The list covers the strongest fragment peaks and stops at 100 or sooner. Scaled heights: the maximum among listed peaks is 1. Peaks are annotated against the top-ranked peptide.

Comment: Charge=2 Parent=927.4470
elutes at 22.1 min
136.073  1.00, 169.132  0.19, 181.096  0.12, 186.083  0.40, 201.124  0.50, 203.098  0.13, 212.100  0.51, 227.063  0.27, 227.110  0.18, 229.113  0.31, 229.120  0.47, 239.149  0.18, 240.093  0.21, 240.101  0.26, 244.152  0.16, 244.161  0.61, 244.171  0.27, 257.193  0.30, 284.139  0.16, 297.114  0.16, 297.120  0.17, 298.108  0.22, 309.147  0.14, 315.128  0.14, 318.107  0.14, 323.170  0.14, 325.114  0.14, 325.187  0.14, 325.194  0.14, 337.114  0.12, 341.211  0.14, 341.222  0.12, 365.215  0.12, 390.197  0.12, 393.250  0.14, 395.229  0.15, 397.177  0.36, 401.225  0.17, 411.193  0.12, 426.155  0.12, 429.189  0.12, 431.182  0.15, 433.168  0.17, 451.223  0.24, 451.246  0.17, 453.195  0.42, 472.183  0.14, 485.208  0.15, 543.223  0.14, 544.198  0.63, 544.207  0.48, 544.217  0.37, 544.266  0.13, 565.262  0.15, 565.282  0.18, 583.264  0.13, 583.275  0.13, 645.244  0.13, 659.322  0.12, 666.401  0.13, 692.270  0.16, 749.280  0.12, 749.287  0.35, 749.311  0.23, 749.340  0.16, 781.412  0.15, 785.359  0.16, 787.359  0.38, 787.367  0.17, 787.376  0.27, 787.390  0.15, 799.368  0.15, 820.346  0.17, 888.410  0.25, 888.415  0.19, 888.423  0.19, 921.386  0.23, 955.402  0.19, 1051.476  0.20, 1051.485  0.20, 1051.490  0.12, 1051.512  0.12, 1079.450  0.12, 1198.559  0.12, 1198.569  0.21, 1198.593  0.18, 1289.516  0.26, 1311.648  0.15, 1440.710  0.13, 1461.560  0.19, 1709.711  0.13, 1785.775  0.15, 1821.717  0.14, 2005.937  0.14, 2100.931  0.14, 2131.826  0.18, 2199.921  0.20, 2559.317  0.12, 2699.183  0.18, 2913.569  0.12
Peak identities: 244.16 = y2, 787.37 = y7, 888.42 = y8, 1051.48 = y9, 1198.56 = y10, 1311.65 = y11, 1440.71 = y12, 229.12 = b2, 543.22 = b5, 397.18 = b4-NH3, 785.36 = b7-H2O, 201.12 = a2, 297.12 = int EGQ-H2O, 315.13 = int EGQ, 318.11 = int MAD, 390.20 = int ELF, 544.21 = int PEMAD, 136.07 = Imm-Y
Best candidate: VEGQELFYTPEMADPK
Reliability: high
Modifications: none; Formula: C83H124N18O28S; Calculated mass: 1852.8553 Da; Mass error: +13.0 ppm; Protein: Agrin (AGRN, O00468); Location: 1143-1158; Taxon: Homo sapiens

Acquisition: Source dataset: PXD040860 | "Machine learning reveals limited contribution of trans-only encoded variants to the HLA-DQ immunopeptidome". The sample comes from Homo sapiens. Sample details: run type: fraction series; strain: IHW09061; material: HLA-homozygous B lymphoblastoid cells; medium: RPMI with 15% fetal bovine serum and sodium pyruvate; extract: HLA-DQ-bound peptides (SPVL3 antibody affinity eluate); fraction: RP-HPLC fraction 22. Protease: none. Instrument = TripleTOF 5600.